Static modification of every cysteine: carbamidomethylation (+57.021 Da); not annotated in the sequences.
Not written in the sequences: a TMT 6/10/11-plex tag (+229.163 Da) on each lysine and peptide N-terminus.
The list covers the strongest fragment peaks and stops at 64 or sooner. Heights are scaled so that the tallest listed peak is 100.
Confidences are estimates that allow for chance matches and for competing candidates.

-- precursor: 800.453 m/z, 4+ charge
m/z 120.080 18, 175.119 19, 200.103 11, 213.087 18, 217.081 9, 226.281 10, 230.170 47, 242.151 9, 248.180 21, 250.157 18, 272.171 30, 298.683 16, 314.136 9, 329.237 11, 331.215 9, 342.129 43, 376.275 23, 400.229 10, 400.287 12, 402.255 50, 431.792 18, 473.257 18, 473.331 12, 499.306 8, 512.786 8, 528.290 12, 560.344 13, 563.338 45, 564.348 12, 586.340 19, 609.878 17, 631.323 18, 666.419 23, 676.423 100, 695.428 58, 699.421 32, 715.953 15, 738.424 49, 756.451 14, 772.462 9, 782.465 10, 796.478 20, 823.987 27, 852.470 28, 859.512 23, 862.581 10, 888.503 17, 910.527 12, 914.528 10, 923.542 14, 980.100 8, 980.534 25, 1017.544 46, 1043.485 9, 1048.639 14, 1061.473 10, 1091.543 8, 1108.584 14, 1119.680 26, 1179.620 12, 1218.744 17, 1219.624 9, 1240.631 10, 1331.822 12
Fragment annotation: 230.17 is tag ion, 242.15 is int. VAA, 331.22 is b1, 376.28 is y1, 402.26 is b2, 431.79 is y3²⁺, 499.31 is b3, 560.34 is y6²⁺, 609.88 is y7²⁺, 666.42 is y8²⁺, 695.43 is b5, 715.95 is y9²⁺, 796.48 is b6, 823.99 is y11²⁺, 859.51 is y12²⁺, 862.58 is y3, 910.53 is b7, 914.53 is y13-H2O²⁺, 923.54 is y13²⁺, 1048.64 is y5, 1119.68 is y6, 1218.74 is y7, 1240.63 is b10, 1331.82 is y8
Best candidate: TAPPVTNNSEIQASEVLVAADKEK
Confidence: 0.99
Modified residues: only the fixed ones
Explained intensity: 38%
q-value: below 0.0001
Protein match: Msx2-interacting protein (SPEN, Q96T58)
Species: Homo sapiens

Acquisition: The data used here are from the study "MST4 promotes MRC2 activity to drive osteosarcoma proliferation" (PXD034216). The specimen is from Homo sapiens. Experimental condition: strain: SaOS-2; material: osteosarcoma cells; tmt mix: MST4 overexpression and empty vector control, three replicates each. Digestion: trypsin. Tandem mass spectra were obtained on Orbitrap Fusion by means of HCD fragmentation.